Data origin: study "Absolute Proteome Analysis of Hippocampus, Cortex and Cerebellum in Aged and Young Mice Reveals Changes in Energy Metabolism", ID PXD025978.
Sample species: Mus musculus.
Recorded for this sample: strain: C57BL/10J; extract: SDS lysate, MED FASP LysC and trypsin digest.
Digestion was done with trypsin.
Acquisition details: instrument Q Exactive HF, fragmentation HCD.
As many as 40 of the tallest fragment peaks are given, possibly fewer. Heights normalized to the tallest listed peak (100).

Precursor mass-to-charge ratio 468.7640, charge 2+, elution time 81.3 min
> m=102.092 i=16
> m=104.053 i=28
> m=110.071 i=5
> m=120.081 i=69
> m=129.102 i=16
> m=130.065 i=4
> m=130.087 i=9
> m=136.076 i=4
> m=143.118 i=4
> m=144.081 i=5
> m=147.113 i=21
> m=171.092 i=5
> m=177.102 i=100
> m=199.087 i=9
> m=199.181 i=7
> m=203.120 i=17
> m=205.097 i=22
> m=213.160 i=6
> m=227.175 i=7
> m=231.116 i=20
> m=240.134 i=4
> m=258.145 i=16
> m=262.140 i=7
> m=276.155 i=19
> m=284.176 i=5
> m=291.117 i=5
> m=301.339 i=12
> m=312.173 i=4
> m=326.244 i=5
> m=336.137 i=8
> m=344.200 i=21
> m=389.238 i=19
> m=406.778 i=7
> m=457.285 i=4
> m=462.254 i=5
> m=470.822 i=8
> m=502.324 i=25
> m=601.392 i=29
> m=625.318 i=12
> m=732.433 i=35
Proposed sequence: GFMVLIEK, probability 99%
PTMs: none; Elemental formula: C44H73N9O11S; Calculated monoisotopic mass: 935.5150 Da; Bond coverage: 6 of 7; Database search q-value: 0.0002; Observed mass: 935.513 Da; Order not fixed by the main ion series: G1-F2
Assigned peaks: 104.05 imm M, 120.08 imm F, 129.10 y(1)-H2O, 130.09 y(1)-NH3, 147.11 y(1), 177.10 a(2), 199.18 internal LI-CO, 203.12 internal MV-CO, 205.10 b(2), 213.16 internal VL, 227.18 internal LI, 231.12 internal MV, 258.15 y(2)-H2O, 276.16 y(2), 326.24 internal VLI, 336.14 b(3), 344.20 internal MVL, 389.24 y(3), 457.29 internal MVLI, 502.32 y(4), 601.39 y(5), 732.43 y(6)